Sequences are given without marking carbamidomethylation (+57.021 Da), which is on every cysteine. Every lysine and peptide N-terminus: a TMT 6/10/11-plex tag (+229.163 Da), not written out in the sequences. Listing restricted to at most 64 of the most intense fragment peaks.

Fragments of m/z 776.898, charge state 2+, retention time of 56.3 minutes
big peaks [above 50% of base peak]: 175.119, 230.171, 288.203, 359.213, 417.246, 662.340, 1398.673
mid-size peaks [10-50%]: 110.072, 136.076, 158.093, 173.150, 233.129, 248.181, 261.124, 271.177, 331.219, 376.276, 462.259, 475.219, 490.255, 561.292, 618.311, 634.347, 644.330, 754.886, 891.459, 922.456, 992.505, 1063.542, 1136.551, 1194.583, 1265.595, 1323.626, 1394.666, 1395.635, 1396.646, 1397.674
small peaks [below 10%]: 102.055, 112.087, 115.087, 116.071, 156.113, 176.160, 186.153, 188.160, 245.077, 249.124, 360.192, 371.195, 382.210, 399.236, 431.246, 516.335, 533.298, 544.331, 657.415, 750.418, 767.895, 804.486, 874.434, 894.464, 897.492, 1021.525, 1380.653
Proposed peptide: EMATPYVDELR
Conf.: 0.99
Molecular formula: C65[13C]4H110N15[15N]O22S; Matched intensity: 73%; Precursor neutral mass: 1551.781 Da; Stretches of unproven order: P5-Y6
Peak identities:
| m/z | ion |
|---|---|
| 288.203 | y2 |
| 230.171 | cleaved tag |
| 175.119 | y1 |
| 417.246 | y3 |
| 662.340 | b4 |
| 359.213 | b1 |
| 561.292 | b3 |
| 490.255 | b2 |
| 331.219 | a1 |
| 891.459 | y7 |
| 1194.583 | y10 |
| 158.093 | y1-NH3 |
| 922.456 | b6 |
| 1136.551 | b8 |
| 475.219 | int PYVD |
| 271.177 | y2-NH3 |
| 644.330 | b4-H2O |
| 1063.542 | y9 |
| 136.076 | Imm-Y |
| 233.129 | int PY-CO |
| 1265.595 | b9 |
| 261.124 | int PY |
| 992.505 | y8 |
| 462.259 | a2 |
| 634.347 | a4 |
| 533.298 | a3 |
| 767.895 | p-H2O^2+ |
| 112.087 | Imm-R-NH3 |
| 245.077 | int DE |
| 1021.525 | b7 |
| 102.055 | Imm-E |
| 894.464 | a6 |
| 399.236 | y3-H2O |
| 360.192 | int PYV |
| 874.434 | y7-NH3 |

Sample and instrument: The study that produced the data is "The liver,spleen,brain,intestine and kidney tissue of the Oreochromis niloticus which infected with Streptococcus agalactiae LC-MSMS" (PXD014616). Organism of origin: Oreochromis niloticus niloticus. Sample details: fraction: 5. Digestion enzyme: trypsin. Mass spectrometer Q Exactive, fragmentation HCD.